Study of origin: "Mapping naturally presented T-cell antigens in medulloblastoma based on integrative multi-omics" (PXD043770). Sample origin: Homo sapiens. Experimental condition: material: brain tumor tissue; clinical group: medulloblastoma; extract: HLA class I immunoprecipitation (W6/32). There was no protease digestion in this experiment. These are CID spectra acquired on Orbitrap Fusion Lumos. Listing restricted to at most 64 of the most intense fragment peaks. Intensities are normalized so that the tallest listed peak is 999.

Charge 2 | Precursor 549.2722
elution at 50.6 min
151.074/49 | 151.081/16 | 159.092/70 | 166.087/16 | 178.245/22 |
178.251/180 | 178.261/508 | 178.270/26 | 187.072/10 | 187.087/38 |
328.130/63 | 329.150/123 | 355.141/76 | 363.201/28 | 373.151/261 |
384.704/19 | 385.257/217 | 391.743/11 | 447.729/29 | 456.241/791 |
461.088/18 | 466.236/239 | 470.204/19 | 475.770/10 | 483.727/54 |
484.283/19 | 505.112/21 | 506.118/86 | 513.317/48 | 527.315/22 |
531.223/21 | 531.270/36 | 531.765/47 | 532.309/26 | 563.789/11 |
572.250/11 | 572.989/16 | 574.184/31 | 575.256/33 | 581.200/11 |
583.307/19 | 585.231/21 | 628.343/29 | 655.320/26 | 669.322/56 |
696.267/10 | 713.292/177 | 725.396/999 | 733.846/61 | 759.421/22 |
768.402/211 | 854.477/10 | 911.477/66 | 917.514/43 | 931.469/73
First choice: GEWPDQPRI, confident
PTMs: none | Theoretical neutral mass: 1096.5302 Da | Error: -0.3 ppm | Explained intensity: 56% | Taxon: Homo sapiens | Observed mass: 1096.530 Da | Order not fixed by the main ion series: G1-E2, P7-R8
Fragment annotation: 725.396 [y6], 456.241 [y7(2+)], 373.151 [b3], 385.257 [y3], 713.292 [b6], 355.141 [b3-H2O], 159.092 [imm(W)], 911.477 [y7], 483.727 [b8(2+)], 513.317 [y4], 447.729 [y7-NH3(2+)], 628.343 [y5], 363.201 [y6(2+)], 585.231 [b5], 470.204 [b4], 187.072 [b2], 696.267 [b6-NH3]